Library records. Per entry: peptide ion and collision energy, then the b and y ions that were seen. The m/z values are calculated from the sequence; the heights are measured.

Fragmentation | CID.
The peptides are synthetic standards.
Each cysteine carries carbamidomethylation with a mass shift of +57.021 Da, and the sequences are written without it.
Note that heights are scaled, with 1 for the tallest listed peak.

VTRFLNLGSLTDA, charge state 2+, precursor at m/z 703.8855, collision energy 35
205.082(0.010) "y2"
306.130(0.130) "y3"
357.224(0.070) "b3"
419.214(0.080) "y4"
494.782(0.040) "b9++"
504.293(0.050) "b4"
506.246(0.050) "y5"
551.324(0.100) "b10++"
563.267(0.220) "y6"
601.848(0.570) "b11++"
603.828(0.030) "y11++"
617.377(0.360) "b5"
654.351(0.030) "y12++"
659.362(1.000) "b12++"
676.351(0.240) "y7"
731.420(0.320) "b6"
790.394(0.210) "y8"
844.504(0.670) "b7"
901.525(0.200) "b8"
903.478(0.040) "y9"
988.557(0.290) "b9"
1050.547(0.080) "y10"
1101.641(0.490) "b10"
1202.689(0.110) "b11"
1206.648(0.030) "y11"

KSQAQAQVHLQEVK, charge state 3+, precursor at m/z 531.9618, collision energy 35
216.134(0.020) "b2"
246.181(0.210) "y2"
307.666(0.020) "b6++"
371.696(0.020) "b7++"
377.216(0.070) "y6++"
415.230(0.020) "b4"
426.751(0.040) "y7++"
489.759(0.090) "b9++"
490.780(0.030) "y8++"
503.282(0.050) "y4"
526.298(0.170) "y9++"
543.289(0.020) "b5"
546.301(0.040) "b10++"
590.328(0.020) "y10++"
610.331(0.060) "b11++"
614.326(0.020) "b6"
616.366(0.110) "y5"
625.846(0.120) "y11++"
674.852(1.000) "b12++"
689.875(0.090) "y12++"
724.386(0.250) "b13++"
733.392(0.770) "y13++"
742.384(0.040) "b7"
753.425(0.120) "y6"
841.453(0.060) "b8"
852.494(0.050) "y7"
980.552(0.010) "y8"
1051.589(0.020) "y9"
1091.596(0.020) "b10"

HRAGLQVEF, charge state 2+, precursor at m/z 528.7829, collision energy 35
166.086(0.020) "y1"
294.167(0.060) "b2"
295.129(0.020) "y2"
332.188(0.110) "b6++"
381.722(0.210) "b7++"
394.197(0.010) "y3"
446.243(1.000) "b8++"
535.310(0.020) "b5"
663.369(0.100) "b6"
762.437(0.170) "b7"
763.398(0.080) "y7"
891.480(0.030) "b8"